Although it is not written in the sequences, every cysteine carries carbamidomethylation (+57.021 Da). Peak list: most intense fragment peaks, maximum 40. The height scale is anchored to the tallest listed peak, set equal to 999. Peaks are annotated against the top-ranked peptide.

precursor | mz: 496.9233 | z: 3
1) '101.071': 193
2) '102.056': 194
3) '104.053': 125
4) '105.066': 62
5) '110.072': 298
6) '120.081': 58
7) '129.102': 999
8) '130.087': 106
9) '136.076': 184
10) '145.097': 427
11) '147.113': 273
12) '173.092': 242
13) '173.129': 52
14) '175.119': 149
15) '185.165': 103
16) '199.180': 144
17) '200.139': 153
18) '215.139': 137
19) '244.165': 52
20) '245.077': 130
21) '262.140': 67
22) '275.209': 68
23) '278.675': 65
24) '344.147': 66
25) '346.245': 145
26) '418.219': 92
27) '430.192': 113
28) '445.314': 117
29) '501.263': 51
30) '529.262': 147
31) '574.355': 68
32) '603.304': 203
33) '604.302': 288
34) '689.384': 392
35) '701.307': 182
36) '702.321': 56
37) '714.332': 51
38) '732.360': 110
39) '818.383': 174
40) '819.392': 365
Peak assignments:
y1 +K: 147.113
y2 +K: 275.209
y3 +A: 346.245
y4 +V: 445.314
y5 +E: 574.355
y6 +D: 689.384
b4: 430.192
b5 +V: 529.262
b7 +DG: 701.307
y1-H2O: 129.102
y1-NH3: 130.087
y5-H2O²⁺: 278.675
DEV internal: 344.147
immonium E: 102.056
ID: KGDEVDGVDEVAKK
Certainty: secure
Modifications: none | Chemical formula: C62H105N17O25 | Theoretical neutral mass: 1487.7468 Da | Error: +0.9 ppm | Cleavages seen: 9 of 13 | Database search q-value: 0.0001 | Species: Homo sapiens | Neutral mass: 1487.748 Da | Residues whose order the peaks leave open: K1-E4, D6-G7

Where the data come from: The sample comes from Homo sapiens. Sample details: strain: MCF7; material: whole cell lysate; extract: affinity pull-down on immobilised UNC0965 (biotinylated UNC0638). Peptides were produced with trypsin as the protease. Acquisition was done on Q Exactive. Peaks come from MaxQuant's processed lists, in which most multiply charged fragments are given as 1+.